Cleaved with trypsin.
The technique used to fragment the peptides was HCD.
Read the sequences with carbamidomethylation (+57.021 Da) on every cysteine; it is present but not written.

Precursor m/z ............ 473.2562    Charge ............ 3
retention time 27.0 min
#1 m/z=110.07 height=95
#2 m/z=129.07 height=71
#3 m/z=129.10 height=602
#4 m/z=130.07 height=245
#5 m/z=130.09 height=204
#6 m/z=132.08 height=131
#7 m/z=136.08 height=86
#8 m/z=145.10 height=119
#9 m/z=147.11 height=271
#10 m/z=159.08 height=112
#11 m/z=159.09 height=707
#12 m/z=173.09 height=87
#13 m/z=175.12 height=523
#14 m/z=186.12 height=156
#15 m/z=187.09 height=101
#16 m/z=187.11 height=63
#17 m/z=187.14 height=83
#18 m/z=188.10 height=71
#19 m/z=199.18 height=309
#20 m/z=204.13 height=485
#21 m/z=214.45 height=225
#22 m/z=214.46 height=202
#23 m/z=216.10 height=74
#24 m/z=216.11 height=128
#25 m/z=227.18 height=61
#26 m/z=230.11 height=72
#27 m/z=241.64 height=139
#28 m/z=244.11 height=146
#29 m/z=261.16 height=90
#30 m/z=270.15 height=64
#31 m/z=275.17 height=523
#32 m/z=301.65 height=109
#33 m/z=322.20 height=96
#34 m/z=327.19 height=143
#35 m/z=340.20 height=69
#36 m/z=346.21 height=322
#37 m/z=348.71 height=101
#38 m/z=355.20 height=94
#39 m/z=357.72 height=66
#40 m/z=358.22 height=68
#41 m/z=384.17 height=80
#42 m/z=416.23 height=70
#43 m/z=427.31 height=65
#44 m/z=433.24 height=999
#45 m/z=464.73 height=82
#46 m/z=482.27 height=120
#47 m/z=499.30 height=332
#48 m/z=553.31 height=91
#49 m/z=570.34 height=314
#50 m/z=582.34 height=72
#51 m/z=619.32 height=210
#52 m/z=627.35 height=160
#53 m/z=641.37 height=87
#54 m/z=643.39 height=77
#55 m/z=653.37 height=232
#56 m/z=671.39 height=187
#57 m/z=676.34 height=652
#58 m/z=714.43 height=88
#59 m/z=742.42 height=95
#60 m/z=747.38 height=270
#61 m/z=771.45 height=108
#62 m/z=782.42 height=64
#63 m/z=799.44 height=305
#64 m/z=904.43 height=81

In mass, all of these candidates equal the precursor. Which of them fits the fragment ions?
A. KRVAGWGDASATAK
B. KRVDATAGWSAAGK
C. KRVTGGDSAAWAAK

Option B: KRVDATAGWSAAGK.

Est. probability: 0.99
Ions assigned:
  433.24 y5
  159.09 W immonium
  676.34 y7
  129.10 y1-H2O
  275.17 y3
  204.13 y2
  499.30 b4
  346.21 y4
  570.34 b5
  799.44 b8
  147.11 y1
  747.38 y8
  653.37 b6-H2O
  619.32 y6
  130.09 y1-NH3
  671.39 b6
  186.12 y2-H2O
  244.11 int(GW)
  327.19 b6-H2O++
  241.64 b4-NH3++
  216.11 int(GW-CO)
  482.27 b4-NH3
  145.10 int(AT-CO)
  159.08 int(SA)
  301.65 y6-NH3++
  771.45 a8
  742.42 b7
  553.31 b5-NH3
  714.43 a7
  173.09 int(AT)
  643.39 a6
  230.11 int(TAG)
  129.07 int(AG)
  782.42 b8-NH3
  187.11 y2-NH3